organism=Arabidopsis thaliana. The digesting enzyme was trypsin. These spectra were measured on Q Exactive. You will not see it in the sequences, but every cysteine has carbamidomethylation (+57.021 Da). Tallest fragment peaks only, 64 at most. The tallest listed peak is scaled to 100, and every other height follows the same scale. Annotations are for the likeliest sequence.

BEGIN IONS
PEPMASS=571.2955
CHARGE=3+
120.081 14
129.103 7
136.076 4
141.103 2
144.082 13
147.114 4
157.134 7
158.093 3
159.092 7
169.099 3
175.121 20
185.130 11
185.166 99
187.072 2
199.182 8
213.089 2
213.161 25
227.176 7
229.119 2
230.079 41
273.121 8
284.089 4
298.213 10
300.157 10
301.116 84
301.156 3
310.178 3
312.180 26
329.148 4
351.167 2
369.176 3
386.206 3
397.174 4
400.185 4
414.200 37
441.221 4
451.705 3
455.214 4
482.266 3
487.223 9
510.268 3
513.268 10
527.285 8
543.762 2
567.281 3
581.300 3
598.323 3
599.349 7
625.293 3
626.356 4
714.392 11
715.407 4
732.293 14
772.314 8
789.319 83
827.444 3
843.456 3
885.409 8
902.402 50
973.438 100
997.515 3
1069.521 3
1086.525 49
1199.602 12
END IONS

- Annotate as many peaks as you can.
    175.121 y1+ +R
  312.180 y2+ +H
  441.221 y3+ +E
  732.293 y5+ +CM
  789.319 y6+ +G
  902.402 y7+ +L
  451.705 y7++
  973.438 y8+ +A
  487.223 y8++
  1086.525 y9+ +I
  543.762 y9++
  1199.602 y10+ +L
  213.161 b2+ +IV
  513.268 b5+ +NDA
  626.356 b6+ +L
  158.093 y1-NH3+
  310.178 b3-NH3+
  185.166 a2+
  157.134 internal-AL-CO
  185.130 internal-AL
  187.072 internal-DA
  199.182 internal-LI-CO
  227.176 internal-LI
  230.079 internal-ND
  298.213 internal-ALI
  300.157 internal-DAL
  301.116 internal-NDA
  329.148 internal-VND
  400.185 internal-VNDA
  414.200 internal-NDAL

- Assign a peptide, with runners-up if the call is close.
  * IVNDALIALGCMEHR, very high, 99%

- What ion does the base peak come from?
  The peak at m/z 973.438 is assigned to y8+, which represents the last 8 residues (ALGCMEHR), charge 1+.

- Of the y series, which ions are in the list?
  y1, y2, y3, y5, y6, y7, y8, y9 and y10.

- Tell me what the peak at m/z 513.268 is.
  The ion b5+ gives the peak at m/z 513.268; it corresponds to the first 5 residues (IVNDA), charge 1+.